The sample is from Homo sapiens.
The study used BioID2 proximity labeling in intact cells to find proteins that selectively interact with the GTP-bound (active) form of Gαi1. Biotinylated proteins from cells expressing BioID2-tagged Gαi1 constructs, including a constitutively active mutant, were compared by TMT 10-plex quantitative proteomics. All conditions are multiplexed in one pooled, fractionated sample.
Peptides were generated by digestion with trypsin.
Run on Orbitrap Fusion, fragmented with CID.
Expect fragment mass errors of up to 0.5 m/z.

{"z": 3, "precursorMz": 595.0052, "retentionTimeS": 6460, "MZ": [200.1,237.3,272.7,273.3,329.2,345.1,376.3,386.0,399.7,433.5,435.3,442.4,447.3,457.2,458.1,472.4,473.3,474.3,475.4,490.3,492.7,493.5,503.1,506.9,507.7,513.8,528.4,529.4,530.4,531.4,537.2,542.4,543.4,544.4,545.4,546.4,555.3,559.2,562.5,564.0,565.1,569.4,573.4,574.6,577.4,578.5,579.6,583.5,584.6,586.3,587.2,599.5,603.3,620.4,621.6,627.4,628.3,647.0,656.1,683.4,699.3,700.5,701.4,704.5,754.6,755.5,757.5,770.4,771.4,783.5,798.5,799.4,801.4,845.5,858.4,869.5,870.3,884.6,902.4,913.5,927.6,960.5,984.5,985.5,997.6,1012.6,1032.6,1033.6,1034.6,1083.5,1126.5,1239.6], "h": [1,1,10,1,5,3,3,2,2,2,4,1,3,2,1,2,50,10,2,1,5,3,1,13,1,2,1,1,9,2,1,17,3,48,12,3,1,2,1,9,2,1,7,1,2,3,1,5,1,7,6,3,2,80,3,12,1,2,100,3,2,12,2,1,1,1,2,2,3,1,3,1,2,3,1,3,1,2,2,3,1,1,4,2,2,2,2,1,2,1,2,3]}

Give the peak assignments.
447.3 [y2+], 544.4 [y3+], 272.7 [y3++], 329.2 [y4++], 771.4 [y5+], 493.5 [y7++], 656.1 [y10++], 473.3 [b3+], 798.5 [b6+], 913.5 [b7+], 506.9 [b8++], 564.0 [b9++], 1239.6 [b10+], 620.4 [b10++], 542.4 [a4+ or y8++], 474.3 [b3+ isotope], 545.4 [y3+ isotope], 799.4 [b6+ isotope]

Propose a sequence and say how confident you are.
  (+229.16)-GEGPEVDVNLPK(+229.16)A - confident, 99%

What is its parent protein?
Neuroblast differentiation-associated protein AHNAK (AHNAK, Q09666), residues 1141 to 1153.

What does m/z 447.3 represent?
The m/z 447.3 peak is y2+, meaning the last 2 residues (KA), charge 1+.

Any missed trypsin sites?
The chain stayed uncut after K12, which makes 1.